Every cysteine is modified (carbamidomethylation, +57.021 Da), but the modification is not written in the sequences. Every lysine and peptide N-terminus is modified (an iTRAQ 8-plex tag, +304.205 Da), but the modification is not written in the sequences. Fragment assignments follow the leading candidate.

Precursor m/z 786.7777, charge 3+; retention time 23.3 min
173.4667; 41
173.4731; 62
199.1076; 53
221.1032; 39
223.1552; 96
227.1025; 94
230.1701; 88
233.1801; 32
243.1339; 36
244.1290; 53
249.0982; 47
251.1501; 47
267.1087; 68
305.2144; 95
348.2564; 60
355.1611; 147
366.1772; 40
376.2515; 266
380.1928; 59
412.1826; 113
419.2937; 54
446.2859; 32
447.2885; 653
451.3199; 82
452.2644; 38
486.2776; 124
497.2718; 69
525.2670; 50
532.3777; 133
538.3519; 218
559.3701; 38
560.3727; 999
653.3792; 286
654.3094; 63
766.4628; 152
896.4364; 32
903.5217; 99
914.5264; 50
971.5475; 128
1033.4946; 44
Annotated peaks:
y(1) +K	451.3199
y(2) +S	538.3519
y(3) +D	653.3792
y(4) +I	766.4628
y(5) +H	903.5217
y(5)^2+	452.2644
b(1) +A	376.2515
b(2) +A	447.2885
b(3) +I	560.3727
b(6) +PEQ	914.5264
b(7) +G	971.5475
a(1)	348.2564
a(2)	419.2937
a(3)	532.3777
PE-CO internal	199.1076
HI-CO internal	223.1552
PE internal	227.1025
IE internal	243.1339
EH-H2O internal	249.0982
HI internal	251.1501
EH internal	267.1087
PEQ internal	355.1611
HID internal	366.1772
LEH internal	380.1928
PEQG internal	412.1826
PEQGI internal	525.2670
PEQGIE internal	654.3094
whole tag	305.2144
Putative peptide: AAIPEQGIELEHIDSK, probability 99%
Mods: only the fixed ones
Molecular formula: C90[13C]14H172N26[15N]2O33
Theoretical neutral mass: 2357.3052 Da
Error: +2.6 ppm
Explained intensity: 87%
Cleavages seen: 10 of 15
Protein: Fatty acid synthase subunit alpha (FAS2, P19097)
Protein positions: 772-787
Termini: one end was not made by the enzyme
Stretches of unproven order: P4-Q6, I8-E11

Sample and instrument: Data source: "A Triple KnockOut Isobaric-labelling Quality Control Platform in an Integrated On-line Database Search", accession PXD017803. The sample analysed here came from Saccharomyces cerevisiae. Proteolysis: trypsin. Spectra were acquired by HCD fragmentation.